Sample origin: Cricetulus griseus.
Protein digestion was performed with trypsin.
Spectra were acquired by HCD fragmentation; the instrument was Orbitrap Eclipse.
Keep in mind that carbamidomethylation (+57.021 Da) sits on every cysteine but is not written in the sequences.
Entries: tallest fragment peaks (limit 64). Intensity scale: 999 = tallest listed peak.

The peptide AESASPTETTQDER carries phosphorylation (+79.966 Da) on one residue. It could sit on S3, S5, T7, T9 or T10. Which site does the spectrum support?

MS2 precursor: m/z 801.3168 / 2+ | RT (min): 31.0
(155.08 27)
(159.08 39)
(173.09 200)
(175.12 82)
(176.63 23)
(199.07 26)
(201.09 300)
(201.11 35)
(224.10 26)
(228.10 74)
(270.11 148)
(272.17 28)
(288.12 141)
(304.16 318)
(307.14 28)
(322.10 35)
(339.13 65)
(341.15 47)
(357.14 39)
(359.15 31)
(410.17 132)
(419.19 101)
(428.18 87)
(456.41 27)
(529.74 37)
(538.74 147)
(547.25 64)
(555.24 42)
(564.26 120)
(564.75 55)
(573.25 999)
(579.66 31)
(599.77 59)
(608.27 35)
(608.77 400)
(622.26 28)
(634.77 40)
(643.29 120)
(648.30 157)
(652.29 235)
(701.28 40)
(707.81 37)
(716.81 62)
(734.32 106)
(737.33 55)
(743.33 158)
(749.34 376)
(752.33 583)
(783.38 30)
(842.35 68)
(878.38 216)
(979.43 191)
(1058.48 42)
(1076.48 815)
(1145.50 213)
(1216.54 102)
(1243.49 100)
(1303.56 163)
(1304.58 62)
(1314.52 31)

Modified at S5: AESAS[+79.9663]PTETTQDER. The assignment to S5 agrees with b3 at 288.12, y10 at 1243.49 and y11 at 1314.52, while the assignment to S3 does not. y9++ at 538.74, y8 at 979.43 and y9 at 1076.48: consistent with S5, not with T7. Fits S5, not T9: y6 at 749.34, y7 at 878.38 and y9 at 1076.48.

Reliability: 99%
Fragment matches:
m/z 159.08: internal SA
m/z 173.09: a2
m/z 175.12: y1
m/z 201.09: b2
m/z 270.11: b3-H2O
m/z 288.12: b3
m/z 304.16: y2
m/z 341.15: b4-H2O
m/z 359.15: b4
m/z 419.19: y3
m/z 428.18: b5-H3PO4
m/z 529.74: y9-H2O++
m/z 538.74: y9++
m/z 547.25: y4
m/z 573.25: y10-H3PO4++
m/z 608.77: y11-H3PO4++
m/z 648.30: y5
m/z 652.29: y12-H3PO4++
m/z 701.28: y12++
m/z 716.81: y13-H3PO4++
m/z 749.34: y6
m/z 752.33: prec-H3PO4++
m/z 878.38: y7
m/z 979.43: y8
m/z 1058.48: y9-H2O
m/z 1076.48: y9
m/z 1145.50: y10-H3PO4
m/z 1216.54: y11-H3PO4
m/z 1243.49: y10
m/z 1303.56: y12-H3PO4
m/z 1314.52: y11